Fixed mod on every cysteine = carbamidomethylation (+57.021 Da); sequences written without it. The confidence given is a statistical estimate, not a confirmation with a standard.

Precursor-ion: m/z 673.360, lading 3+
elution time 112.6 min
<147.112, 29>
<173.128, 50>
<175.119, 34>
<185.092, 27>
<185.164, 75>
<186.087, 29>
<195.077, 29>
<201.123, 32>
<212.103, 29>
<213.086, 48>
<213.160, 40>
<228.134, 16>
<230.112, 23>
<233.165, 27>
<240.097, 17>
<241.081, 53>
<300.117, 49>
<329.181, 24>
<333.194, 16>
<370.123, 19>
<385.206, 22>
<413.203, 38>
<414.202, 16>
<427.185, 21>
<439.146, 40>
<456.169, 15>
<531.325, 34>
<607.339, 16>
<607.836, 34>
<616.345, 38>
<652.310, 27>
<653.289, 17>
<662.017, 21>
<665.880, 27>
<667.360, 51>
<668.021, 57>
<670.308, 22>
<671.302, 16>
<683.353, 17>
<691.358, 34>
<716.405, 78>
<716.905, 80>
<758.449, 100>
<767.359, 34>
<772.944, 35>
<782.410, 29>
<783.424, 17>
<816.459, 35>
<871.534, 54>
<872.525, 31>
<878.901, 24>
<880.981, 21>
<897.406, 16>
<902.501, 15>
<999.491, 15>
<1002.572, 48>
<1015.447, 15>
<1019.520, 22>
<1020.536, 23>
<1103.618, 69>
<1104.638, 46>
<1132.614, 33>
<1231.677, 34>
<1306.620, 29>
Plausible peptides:
* QEESITVQTMINILRDK (0.99)
Mods: none
Calculated monoisotopic mass: 2017.0514 Da
Explained intensity: 45%
Bond coverage: 12 of 16
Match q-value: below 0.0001
Protein match: Secernin-1 (Scrn1, Q9CZC8)
Location: 245-261
Precursor neutral mass: 2017.058 Da
Labelled peaks: {"147.112": "y1", "230.112": "a2", "240.097": "b2-H2O", "241.081": "b2-NH3", "329.181": "int(TVQ)", "370.123": "b3-NH3", "456.169": "b4-H2O", "531.325": "y4", "607.339": "y10-H2O²⁺", "607.836": "y10-NH3²⁺", "616.345": "y10²⁺", "665.880": "y11²⁺", "667.360": "precursor-H2O³⁺", "670.308": "b6-H2O", "716.405": "y12²⁺", "716.905": "y12²⁺ M+1", "758.449": "y6", "772.944": "y13²⁺", "816.459": "y14²⁺", "871.534": "y7", "880.981": "y15²⁺", "1002.572": "y8", "1103.618": "y9", "1231.677": "y10"}

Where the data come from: The biological material was derived from Mus musculus. Retinal proteomes of inherited retinal degeneration mouse models were compared with age- and sex-matched wild-type mice to find shared disease pathways and possible drug targets in retinitis pigmentosa. This set holds the rd10 cohort reared in darkness to postnatal day 28, then moved to cyclic light and sampled at postnatal day 38, with 6 rd10 and 6 wild-type retinas analysed by data-dependent acquisition. Conditions of this sample: material: retina; genotype: Pde6b rd10 homozygous; health: retinitis pigmentosa model; time: postnatal day 38; setting: dark rearing to postnatal day 28, then cyclic light rearing for 9 days; sex: male. Peptides were generated by digestion with trypsin. Instrument and fragmentation method: Q Exactive, HCD.